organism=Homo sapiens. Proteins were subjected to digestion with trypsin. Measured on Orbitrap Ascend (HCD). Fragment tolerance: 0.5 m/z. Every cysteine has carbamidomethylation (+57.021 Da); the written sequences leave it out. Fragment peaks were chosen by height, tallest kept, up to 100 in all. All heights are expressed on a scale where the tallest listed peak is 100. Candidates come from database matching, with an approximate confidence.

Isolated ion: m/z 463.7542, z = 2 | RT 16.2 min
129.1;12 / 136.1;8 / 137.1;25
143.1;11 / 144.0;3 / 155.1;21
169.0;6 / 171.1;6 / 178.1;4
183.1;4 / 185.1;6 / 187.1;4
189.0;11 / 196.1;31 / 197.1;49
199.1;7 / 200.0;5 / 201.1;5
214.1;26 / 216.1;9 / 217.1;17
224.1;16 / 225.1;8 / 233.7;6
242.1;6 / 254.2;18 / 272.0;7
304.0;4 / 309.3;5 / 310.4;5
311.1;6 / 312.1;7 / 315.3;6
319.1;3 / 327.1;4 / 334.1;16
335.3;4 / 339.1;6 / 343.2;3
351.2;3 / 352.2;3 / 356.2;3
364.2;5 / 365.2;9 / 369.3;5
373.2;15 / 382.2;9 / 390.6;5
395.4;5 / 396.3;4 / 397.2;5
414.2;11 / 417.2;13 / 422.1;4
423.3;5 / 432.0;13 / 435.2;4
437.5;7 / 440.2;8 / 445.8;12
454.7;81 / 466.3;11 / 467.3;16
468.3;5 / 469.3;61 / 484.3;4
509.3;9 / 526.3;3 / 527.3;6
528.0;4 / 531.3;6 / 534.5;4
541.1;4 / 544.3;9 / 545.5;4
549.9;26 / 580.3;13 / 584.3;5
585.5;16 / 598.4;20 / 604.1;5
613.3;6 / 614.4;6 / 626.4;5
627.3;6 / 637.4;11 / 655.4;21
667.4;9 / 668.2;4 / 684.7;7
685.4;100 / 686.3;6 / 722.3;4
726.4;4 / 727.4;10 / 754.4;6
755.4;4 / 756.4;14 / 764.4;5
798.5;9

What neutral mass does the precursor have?
925.494 Da = 2 × (m/z − 1.00728).

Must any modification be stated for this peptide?
Reportable modification: yes; a heavy SILAC label on K8.

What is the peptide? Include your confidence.
QLSESQVK(+8.01) (0.99)

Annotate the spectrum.
137.1 -> y1-H2O, 155.1 -> y1, 214.1 -> a2, 224.1 -> b2-H2O, 242.1 -> b2, 254.2 -> y2, 311.1 -> b3-H2O, 312.1 -> b3-NH3, 364.2 -> y3-H2O, 365.2 -> y3-NH3, 382.2 -> y3, 440.2 -> b4-H2O, 454.7 -> precursor-H2O 2+, 469.3 -> y4, 527.3 -> b5-H2O, 580.3 -> y5-H2O, 598.4 -> y5, 655.4 -> b6-H2O, 667.4 -> y6-H2O, 668.2 -> y6-H2O isotope, 685.4 -> y6, 686.3 -> y6 isotope, 754.4 -> b7-H2O, 798.5 -> y7

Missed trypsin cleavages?
The peptide contains none.